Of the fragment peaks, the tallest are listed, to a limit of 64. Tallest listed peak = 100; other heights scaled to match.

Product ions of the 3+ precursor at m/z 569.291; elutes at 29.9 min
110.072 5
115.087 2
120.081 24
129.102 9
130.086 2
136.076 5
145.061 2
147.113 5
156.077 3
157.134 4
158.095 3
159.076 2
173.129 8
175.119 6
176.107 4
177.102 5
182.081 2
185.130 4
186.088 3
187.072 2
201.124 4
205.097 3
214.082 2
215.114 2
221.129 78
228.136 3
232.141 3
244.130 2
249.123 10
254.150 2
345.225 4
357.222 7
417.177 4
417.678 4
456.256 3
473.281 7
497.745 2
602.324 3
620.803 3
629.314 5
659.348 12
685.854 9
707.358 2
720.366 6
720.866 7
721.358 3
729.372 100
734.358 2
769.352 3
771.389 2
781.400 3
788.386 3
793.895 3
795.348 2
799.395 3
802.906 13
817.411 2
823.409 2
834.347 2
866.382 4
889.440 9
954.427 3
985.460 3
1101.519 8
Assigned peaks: {"y(1)+ +R": 175.12, "y(2)+ +G": 232.14, "y(3)+ +L": 345.23, "y(4)+ +Q": 473.28, "y(5)+ +E": 602.32, "y(6)+ +G": 659.35, "y(7)+ +E": 788.39, "y(8)+ +T": 889.44, "y(10)+ +PD": 1101.52, "y(11)++ +R": 629.31, "y(12)++ +I": 685.85, "y(13)++ +S": 729.37, "y(14)++ +F": 802.91, "b(2)+ +TF": 249.12, "y(1)-NH3+": 158.10, "y(2)-NH3+": 215.11, "y(4)-NH3+": 456.26, "y(11)-NH3++": 620.80, "y(13)-H2O++": 720.37, "y(14)-H2O++": 793.90, "a(2)+": 221.13, "internal EG-CO": 159.08, "internal SI-CO": 173.13, "internal EG": 187.07, "internal SI": 201.12, "internal SIR": 357.22, "Imm-F": 120.08, "y(13)-H2O++ 13C": 720.87}
Best hit: TFSIRPDTEGEQLGR
Est. probability: 99%
Theoretical neutral mass: 1704.8431 Da; Share of listed intensity explained: 75%; Cleavages seen: 13 of 14; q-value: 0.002

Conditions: Protein digestion was performed with trypsin. Acquired on Q Exactive with HCD.